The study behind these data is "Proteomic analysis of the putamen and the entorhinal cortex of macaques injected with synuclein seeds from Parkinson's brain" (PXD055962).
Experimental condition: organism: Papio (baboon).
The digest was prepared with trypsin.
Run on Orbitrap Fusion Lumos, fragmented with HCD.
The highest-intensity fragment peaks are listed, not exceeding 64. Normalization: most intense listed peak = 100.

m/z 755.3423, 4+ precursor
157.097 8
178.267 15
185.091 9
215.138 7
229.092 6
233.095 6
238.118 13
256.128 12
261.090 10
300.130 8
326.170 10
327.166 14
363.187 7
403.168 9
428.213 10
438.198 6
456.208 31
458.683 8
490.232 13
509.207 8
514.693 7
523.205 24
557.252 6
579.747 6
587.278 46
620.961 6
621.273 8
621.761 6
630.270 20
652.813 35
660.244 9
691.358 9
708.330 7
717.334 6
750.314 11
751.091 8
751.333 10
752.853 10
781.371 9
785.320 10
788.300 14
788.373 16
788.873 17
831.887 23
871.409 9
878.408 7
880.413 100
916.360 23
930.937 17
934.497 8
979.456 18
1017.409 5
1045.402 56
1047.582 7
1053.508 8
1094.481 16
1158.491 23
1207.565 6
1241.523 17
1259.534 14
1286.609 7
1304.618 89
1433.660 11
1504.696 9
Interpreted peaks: 363.187 (y3 +SEK); 621.273 (y5 +EE); 750.314 (y6 +E); 878.408 (y7 +K); 979.456 (y8 +T); 490.232 (y8++); 1094.481 (y9 +D); 1207.565 (y10 +L); 1304.618 (y11 +P); 652.813 (y11++); 1433.660 (y12 +E); 717.334 (y12++); 1504.696 (y13 +A); 752.853 (y13++); 788.373 (y14++ +A); 831.887 (y15++ +S); 880.413 (y16++ +P); 587.278 (y16+++); 930.937 (y17++ +T); 620.961 (y17+++); 261.090 (b2 +ME); 660.244 (b5 +FHD); 788.300 (b6 +Q); 916.360 (b7 +Q); 458.683 (b7++); 1045.402 (b8 +E); 523.205 (b8++); 1158.491 (b9 +L); 579.747 (b9++); 1259.534 (b10 +T); 630.270 (b10++); 1286.609 (y11-H2O); 708.330 (y12-H2O++); 871.409 (y16-H2O++); 514.693 (b8-NH3++); 1241.523 (b10-H2O); 621.761 (b10-NH3++); 233.095 (a2); 1017.409 (a8); 751.091 (parent-NH3++++); 157.097 (int PS-CO); 185.091 (int PS); 215.138 (int LT); 238.118 (int PSA-H2O); 256.128 (int PSA); 326.170 (int PLD); 327.166 (int PSAA); 456.208 (int PSAAE); 509.207 (int HDQQ); 788.873 (y14++ iso1)
Best hit: MEFHDQQELTPSAAEPLDTKEEESEK, very strong
PTMs: none
Theoretical neutral mass: 3017.3448 Da
Cleavages seen: 19 of 25
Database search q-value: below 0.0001
From protein: Microtubule-associated protein (MAP2, A0A8I5R684)
Protein positions: 241-266
Observed mass: 3017.340 Da
Residues whose order the peaks leave open: M1-E2, F3-D5, S24-K26